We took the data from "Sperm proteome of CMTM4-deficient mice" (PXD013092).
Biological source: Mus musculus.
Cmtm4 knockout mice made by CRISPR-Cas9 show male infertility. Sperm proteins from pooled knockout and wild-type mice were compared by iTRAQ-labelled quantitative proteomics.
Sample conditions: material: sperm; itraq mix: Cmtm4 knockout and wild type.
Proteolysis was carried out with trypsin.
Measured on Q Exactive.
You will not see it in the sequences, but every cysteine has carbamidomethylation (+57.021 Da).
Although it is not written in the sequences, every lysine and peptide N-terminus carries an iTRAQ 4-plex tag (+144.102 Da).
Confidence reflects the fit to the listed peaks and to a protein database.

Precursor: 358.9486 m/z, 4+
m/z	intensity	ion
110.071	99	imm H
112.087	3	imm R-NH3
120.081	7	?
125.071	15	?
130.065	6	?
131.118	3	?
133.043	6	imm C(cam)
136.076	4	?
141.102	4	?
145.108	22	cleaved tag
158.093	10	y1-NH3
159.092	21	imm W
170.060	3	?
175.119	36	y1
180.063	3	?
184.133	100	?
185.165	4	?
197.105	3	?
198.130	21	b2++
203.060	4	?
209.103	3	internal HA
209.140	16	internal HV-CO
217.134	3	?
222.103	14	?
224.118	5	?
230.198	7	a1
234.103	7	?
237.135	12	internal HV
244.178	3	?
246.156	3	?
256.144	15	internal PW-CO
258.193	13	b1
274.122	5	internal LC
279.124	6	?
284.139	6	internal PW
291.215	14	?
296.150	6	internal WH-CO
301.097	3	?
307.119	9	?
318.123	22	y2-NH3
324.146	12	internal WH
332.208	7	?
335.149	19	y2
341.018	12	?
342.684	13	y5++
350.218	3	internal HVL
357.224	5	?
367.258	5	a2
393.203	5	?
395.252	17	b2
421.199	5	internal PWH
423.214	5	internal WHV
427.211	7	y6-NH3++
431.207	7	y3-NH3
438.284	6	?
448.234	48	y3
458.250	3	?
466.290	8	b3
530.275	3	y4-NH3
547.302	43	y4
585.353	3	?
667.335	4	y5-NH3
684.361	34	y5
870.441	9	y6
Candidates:
  IHAPWHVLCR (very high)
Formula: C63[13C]3H101N20[15N]O13S | Mass error: -1.8 ppm | Share of listed intensity explained: 68% | Backbone bonds with an ion: 9 of 9 | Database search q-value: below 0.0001 | Protein: Anoctamin-1 (Ano1, Q8BHY3) | Position in protein: 158-167 | Taxon: Mus musculus | Measured neutral mass: 1431.765 Da